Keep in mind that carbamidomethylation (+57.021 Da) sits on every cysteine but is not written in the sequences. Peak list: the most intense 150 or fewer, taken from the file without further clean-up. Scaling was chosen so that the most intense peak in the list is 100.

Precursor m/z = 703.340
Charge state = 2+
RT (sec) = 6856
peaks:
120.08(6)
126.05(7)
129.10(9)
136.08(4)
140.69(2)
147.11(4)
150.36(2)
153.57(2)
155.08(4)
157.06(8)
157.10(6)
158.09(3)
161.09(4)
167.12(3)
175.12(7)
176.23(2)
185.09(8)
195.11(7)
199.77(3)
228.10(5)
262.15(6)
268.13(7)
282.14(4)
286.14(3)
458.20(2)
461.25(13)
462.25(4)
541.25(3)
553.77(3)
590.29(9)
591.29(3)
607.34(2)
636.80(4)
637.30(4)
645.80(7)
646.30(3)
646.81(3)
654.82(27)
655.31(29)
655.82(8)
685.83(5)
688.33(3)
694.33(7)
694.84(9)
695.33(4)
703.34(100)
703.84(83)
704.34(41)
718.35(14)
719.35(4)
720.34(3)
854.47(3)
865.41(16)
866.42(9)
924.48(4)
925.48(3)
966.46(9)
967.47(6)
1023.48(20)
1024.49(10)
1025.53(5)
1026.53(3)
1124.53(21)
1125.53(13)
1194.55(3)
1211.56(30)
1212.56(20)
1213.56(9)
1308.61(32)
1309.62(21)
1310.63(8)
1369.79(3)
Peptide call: PPSTGTFQEAQSR
Probability: 99%
Elemental formula: C59H92N18O22; Backbone bonds with an ion: 11 of 12; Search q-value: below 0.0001; Protein match: Talin-1 (TLN1, Q9Y490); Taxon: Homo sapiens; Precursor neutral mass: 1404.665 Da; Specificity: one end was not made by the enzyme
Explained peaks:
175.12	y1
262.15	y2
461.25	y4
590.29	y5
718.35	y6
865.41	y7
966.46	y8
1023.48	y9
1124.53	y10
1211.56	y11
1308.61	y12
654.82	y12^2+
195.11	b2
282.14	b3
541.25	b6
688.33	b7
158.09	y1-NH3
553.77	y10-H2O^2+
1194.55	y11-NH3
645.80	y12-H2O^2+
167.12	a2
694.33	precursor-H2O^2+
694.84	precursor-NH3^2+
703.34	precursor^2+
157.10	internal-PS-CO
185.09	internal-PS
268.13	internal-PST-H2O
286.14	internal-PST
120.08	imm. F
462.25	y4 iso1
591.29	y5 iso1
646.30	y12-H2O^2+ iso1
646.81	y12-H2O^2+ iso2
655.31	y12^2+ iso1
655.82	y12^2+ iso2
695.33	precursor-NH3^2+ iso1
703.84	precursor^2+ iso1
704.34	precursor^2+ iso2
719.35	y6 iso1
866.42	y7 iso1
1024.49	y9 iso1
1125.53	y10 iso1
1212.56	y11 iso1
1213.56	y11 iso2
1309.62	y12 iso1
1310.63	y12 iso2

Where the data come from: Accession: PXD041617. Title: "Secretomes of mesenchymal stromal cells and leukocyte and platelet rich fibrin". The material is from Homo sapiens. The sample: material: L-PRF conditioned medium; extract: conditioned medium, 3 kDa ultrafiltration. Digest: trypsin. For these measurements the instrument was LTQ Orbitrap Elite and fragmentation was done by HCD.